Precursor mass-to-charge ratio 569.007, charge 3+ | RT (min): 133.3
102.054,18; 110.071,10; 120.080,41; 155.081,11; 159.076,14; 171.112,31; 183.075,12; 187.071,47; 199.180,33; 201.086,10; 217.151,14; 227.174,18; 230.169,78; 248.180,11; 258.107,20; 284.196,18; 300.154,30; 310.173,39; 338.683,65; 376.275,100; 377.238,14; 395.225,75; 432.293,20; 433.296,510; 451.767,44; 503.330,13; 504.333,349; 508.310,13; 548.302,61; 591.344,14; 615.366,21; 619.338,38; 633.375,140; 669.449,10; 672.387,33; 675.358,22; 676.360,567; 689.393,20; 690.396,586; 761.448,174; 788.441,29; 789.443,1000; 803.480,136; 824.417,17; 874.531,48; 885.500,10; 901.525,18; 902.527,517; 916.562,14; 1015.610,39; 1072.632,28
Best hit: [TMT6plex]-FGNAGLLLGEAGK[TMT6plex] [99%]
Calculated mass: 1703.9976 Da | Species: Felis catus | Cleavage: one end was not made by the enzyme | Stretches of unproven order: G2-N3
Annotated peaks:
ion	m/z
b6	789.443
y5	690.396
b5	676.360
b7	902.527
y2	433.296
y3	504.333
a6	761.448
y4	633.375
y6	803.480
y1	376.275
tag ion	230.169
b3	548.302
a7	874.531
int. GE	187.071
immonium F	120.080
b8	1015.610
b4	619.338
int. LL-CO	199.180
y5-H2O	672.387
int. GL	171.112
int. LGE	300.154
b9	1072.632
y4-H2O	615.366
int. GEA	258.107
immonium E	102.054
int. LL	227.174
int. GLL	284.196
a4	591.344
int. GE-CO	159.076
b1	377.238
y7	916.562
y2++	217.151
int. EA-H2O	183.075
int. EA	201.086
b7-NH3	885.500

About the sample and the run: Species of origin: Felis catus. Experimental condition: material: kidney cortex. For digestion, trypsin was used. Instrument: Orbitrap Fusion Lumos.